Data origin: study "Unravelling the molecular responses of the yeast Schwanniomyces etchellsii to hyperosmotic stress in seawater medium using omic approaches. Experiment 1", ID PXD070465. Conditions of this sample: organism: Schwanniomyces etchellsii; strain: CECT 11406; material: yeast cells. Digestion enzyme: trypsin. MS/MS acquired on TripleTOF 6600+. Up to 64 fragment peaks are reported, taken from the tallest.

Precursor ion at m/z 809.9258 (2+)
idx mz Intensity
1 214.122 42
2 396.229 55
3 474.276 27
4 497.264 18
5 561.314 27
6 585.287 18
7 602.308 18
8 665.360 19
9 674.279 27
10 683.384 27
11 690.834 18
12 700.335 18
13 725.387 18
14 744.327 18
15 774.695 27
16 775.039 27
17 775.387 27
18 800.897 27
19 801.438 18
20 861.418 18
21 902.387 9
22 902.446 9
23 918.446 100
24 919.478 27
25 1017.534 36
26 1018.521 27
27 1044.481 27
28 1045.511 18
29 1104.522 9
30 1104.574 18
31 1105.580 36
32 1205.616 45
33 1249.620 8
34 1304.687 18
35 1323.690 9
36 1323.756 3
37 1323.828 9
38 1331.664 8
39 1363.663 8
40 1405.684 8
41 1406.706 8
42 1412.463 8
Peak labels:
ion	m/z
y4	474.276
y9	918.446
y10	1017.534
y11	1104.574
y12	1205.616
y13	1304.687
b2	214.122
b6	602.308
b4-H2O	396.229
b5-H2O	497.264
b6-NH3	585.287
b7-H2O	683.384
Suggested sequence: NVTVTSVGSNVSPTTR
P(correct): 90%
Monoisotopic mass: 1617.8322 Da; Mass error: +3.0 ppm; Matched intensity: 45%; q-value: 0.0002